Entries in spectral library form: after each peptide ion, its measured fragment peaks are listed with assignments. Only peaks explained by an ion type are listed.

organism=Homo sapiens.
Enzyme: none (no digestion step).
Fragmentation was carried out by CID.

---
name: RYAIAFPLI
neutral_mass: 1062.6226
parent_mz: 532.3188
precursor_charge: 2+
mz_values: [183.15, 211.14, 342.24, 361.70, 410.23, 419.23, 466.77, 489.31, 504.29, 560.34, 575.33, 722.40, 932.53]
intensity_values: [6, 11, 61, 2, 42, 3, 37, 13, 5, 4, 14, 100, 19]
ion: ["internal-PL-CO", "internal-PL", "y(3)", "b(6) 2+", "b(7) 2+", "internal-YAIA", "b(8) 2+", "y(4)", "b(4)", "y(5)", "b(5)", "b(6)", "b(8)"]
Probability: 99%

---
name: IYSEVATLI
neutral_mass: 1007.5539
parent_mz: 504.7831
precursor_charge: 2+
mz_values: [187.14, 215.14, 245.19, 249.16, 277.15, 346.23, 399.26, 417.27, 475.22, 516.34, 564.30, 574.29, 592.30, 645.32, 663.33, 714.40, 732.41, 746.37, 764.38, 859.46, 877.47]
intensity_values: [8, 17, 22, 5, 7, 69, 4, 78, 11, 12, 3, 8, 85, 5, 100, 7, 4, 12, 27, 29, 83]
ion: ["internal-TL-CO", "internal-TL", "y(2)", "a(2)", "b(2)", "y(3)", "y(4)-H2O", "y(4)", "b(4)-H2O", "y(5)", "a(5)", "b(5)-H2O", "b(5)", "b(6)-H2O", "b(6)", "y(7)-H2O", "y(7)", "b(7)-H2O", "b(7)", "b(8)-H2O", "b(8)"]
Probability: 99%

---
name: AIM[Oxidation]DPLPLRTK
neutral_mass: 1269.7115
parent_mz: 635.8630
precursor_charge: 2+
mz_values: [263.07, 332.16, 383.19, 404.26, 412.77, 447.19, 511.80, 534.80, 543.80, 544.24, 593.33, 596.39, 603.86, 614.40, 657.33, 727.48, 806.52, 824.53, 867.46, 939.56, 1022.59, 1023.56, 1086.60, 1124.61]
intensity_values: [17, 3, 4, 3, 10, 28, 3, 2, 15, 2, 2, 1, 56, 21, 8, 2, 5, 100, 2, 6, 2, 3, 2, 2]
ion: ["internal-M[Oxidation]D", "b(3)", "b(4)-CH4SO", "y(3)", "y(7) 2+", "b(4)", "y(9)-CH4SO 2+", "y(9)-H2O 2+", "y(9) 2+", "b(5)", "b(6)-CH4SO", "y(5)-H2O", "prec-CH4SO 2+", "y(5)", "b(6)", "y(6)", "y(7)-H2O", "y(7)", "b(8)", "y(8)", "y(9)-CH4SO", "b(9)", "y(9)", "b(10)"]
Probability: 99%